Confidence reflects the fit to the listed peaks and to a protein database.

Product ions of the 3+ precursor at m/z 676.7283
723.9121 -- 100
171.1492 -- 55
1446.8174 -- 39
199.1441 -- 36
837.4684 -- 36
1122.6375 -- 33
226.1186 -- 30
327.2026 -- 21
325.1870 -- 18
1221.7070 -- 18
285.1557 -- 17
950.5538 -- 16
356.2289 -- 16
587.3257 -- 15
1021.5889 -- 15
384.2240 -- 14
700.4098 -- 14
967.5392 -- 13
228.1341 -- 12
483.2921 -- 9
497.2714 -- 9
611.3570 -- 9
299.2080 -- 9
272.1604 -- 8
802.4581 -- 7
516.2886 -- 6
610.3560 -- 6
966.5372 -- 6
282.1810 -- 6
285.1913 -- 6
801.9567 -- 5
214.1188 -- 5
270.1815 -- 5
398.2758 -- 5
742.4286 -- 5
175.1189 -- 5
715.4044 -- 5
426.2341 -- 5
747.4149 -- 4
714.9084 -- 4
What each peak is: y1+ +R 175.1189, y5+ 516.2886, y6+ +A 587.3257, y7+ +L 700.4098, y8+ +H 837.4684, y9+ +I 950.5538, y10+ +A 1021.5889, y11+ +T 1122.6375, y12+ +V 1221.7070, y12++ 611.3570, y14+ +PQ 1446.8174, y14++ 723.9121, y16++ +GV 801.9567, b2+ +VV 199.1441, b3+ +A 270.1815, b4+ +G 327.2026, b6+ +VG 483.2921, y14-H2O++ 714.9084, y14-NH3++ 715.4044, a2+ 171.1492, a4+ 299.2080, int GVG 214.1188, int PQ 226.1186, int QV 228.1341, int VTA 272.1604, int AGVG 285.1557, int VPQ 325.1870, int LAAQ 384.2240, int PQVT 426.2341, int PQVTA 497.2714, int PQVTAI 610.3560, y16++ 13C 802.4581
Candidate peptides:
  VVAGVGVPQVTAIHLAAQAAR 99%
Explained intensity: 91%; Bonds covered: 15 of 20; Residues whose order the peaks leave open: P8-Q9, A17-A20

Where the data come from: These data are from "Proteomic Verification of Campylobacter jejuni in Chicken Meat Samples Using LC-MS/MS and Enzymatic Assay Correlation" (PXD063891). Digest: trypsin. MS used: Orbitrap Exploris 240.